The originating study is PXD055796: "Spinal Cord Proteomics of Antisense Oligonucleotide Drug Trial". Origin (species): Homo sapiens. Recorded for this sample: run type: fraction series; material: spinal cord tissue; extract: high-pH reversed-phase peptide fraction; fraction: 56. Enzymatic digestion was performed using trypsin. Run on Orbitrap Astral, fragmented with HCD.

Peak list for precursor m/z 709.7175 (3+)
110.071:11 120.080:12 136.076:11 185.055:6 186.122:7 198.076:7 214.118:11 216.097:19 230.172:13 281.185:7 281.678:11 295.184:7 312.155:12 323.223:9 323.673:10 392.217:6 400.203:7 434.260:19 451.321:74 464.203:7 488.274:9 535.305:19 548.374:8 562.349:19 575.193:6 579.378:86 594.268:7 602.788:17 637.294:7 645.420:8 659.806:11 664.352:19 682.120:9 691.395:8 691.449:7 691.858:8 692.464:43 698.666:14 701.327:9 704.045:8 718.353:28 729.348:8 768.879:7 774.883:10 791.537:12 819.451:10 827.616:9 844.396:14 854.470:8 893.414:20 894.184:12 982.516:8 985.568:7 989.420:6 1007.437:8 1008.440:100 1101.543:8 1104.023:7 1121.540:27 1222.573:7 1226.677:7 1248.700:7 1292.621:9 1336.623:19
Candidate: (+304.21)-ETENDDLTNVIQK(+304.21)
Confidence: confident, 99%
Calculated mass: 2126.1352 Da
Error: -2.1 ppm
Intensity explained: 55%
Backbone bonds with an ion: 11 of 12
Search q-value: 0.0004
Protein match: Importin-7 (IPO7, O95373)
Residues: 552-564
Precursor neutral mass: 2126.131 Da
Order taken from the database: N4-D5
Peak identities: {"y1": 451.32, "y2": 579.38, "y3": 692.46, "y4": 791.54, "b1": 434.26, "b2": 535.31, "b3": 664.35, "b5": 893.41, "b6": 1008.44, "b7": 1121.54, "b8": 1222.57, "b9": 1336.62, "y2-NH3": 562.35, "y2-NH3++": 281.68, "precursor-NH3+++": 704.05, "int. NV-CO": 186.12, "int. NV": 214.12, "int. TN": 216.10}